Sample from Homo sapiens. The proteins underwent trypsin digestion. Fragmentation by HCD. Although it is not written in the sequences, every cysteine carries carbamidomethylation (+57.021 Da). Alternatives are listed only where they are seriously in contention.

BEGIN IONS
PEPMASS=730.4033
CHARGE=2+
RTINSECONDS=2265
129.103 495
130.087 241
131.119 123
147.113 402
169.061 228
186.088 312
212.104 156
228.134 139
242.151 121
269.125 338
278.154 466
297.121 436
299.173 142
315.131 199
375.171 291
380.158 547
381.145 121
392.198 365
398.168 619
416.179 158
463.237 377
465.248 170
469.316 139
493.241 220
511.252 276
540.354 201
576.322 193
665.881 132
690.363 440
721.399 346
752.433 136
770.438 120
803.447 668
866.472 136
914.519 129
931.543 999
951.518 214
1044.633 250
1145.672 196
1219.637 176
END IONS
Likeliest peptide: EGQTIKLNIANMK, almost certain, 99%
Modified residues: none | Formula: C62H110N18O20S | Mass error: +3.8 ppm | Backbone bonds with an ion: 11 of 12 | From protein: Adaptin ear-binding coat-associated protein 2 (NECAP2, Q9NVZ3) | Protein positions: 154-166 | Precursor neutral mass: 1458.792 Da | Residues whose order the peaks leave open: G2-Q3
Identified fragments:
| m/z | ion |
|---|---|
| 931.54 | y8 |
| 803.45 | y7 |
| 398.17 | b4-H2O |
| 129.10 | y1-H2O |
| 278.15 | y2 |
| 690.36 | y6 |
| 297.12 | b3-H2O |
| 147.11 | y1 |
| 463.24 | y4 |
| 392.20 | y3 |
| 721.40 | parent-H2O^2 |
| 186.09 | int. GQ |
| 375.17 | y3-NH3 |
| 511.25 | b5-H2O |
| 1044.63 | y9 |
| 130.09 | y1-NH3 |
| 169.06 | b2-H2O |
| 315.13 | b3 |
| 1145.67 | y10 |
| 576.32 | y5 |
| 416.18 | b4 |
| 299.17 | int. NIA |
| 469.32 | int. IKLN |
| 228.13 | int. LN |
| 866.47 | b8-H2O |
| 752.43 | b7-H2O |
| 665.88 | y12^2 |
| 914.52 | y8-NH3 |
| 770.44 | b7 |